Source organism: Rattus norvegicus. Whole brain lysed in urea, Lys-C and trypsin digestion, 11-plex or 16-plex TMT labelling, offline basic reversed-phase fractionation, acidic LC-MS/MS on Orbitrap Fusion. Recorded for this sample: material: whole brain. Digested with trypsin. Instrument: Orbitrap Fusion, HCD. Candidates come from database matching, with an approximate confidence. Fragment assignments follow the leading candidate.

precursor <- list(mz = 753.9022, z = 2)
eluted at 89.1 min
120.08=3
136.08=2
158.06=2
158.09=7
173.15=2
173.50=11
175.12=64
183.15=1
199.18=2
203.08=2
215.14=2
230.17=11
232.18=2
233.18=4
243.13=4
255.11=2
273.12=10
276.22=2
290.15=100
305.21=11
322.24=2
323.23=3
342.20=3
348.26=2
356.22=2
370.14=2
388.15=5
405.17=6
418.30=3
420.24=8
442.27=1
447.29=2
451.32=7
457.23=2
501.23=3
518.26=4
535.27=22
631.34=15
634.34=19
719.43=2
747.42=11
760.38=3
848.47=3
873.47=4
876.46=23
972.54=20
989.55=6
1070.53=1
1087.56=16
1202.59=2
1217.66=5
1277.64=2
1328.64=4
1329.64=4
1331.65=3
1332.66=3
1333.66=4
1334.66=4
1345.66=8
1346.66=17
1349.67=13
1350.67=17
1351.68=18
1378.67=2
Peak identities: 158.09 is y1-NH3, 175.12 is y1, 215.14 is int LE-CO, 243.13 is int LE, 273.12 is y2-NH3, 290.15 is y2, 305.21 is tag ion, 342.20 is int VLE, 356.22 is int LEI, 388.15 is y3-NH3, 405.17 is y3, 420.24 is b1, 457.23 is int DVLE, 501.23 is y4-NH3, 518.26 is y4, 535.27 is b2, 631.34 is y5, 634.34 is b3, 719.43 is a4, 747.42 is b4, 760.38 is y6, 848.47 is a5, 873.47 is y7, 876.46 is b5, 972.54 is y8, 989.55 is b6, 1070.53 is y9-NH3, 1087.56 is y9, 1217.66 is b8
Leading candidate: (tmtpro)-DDVLEILDDR [0.99]
PTMs: a TMTpro tag on the N-terminus; Chemical formula: C58[13C]7H108N14[15N]2O24; Matched intensity: 69%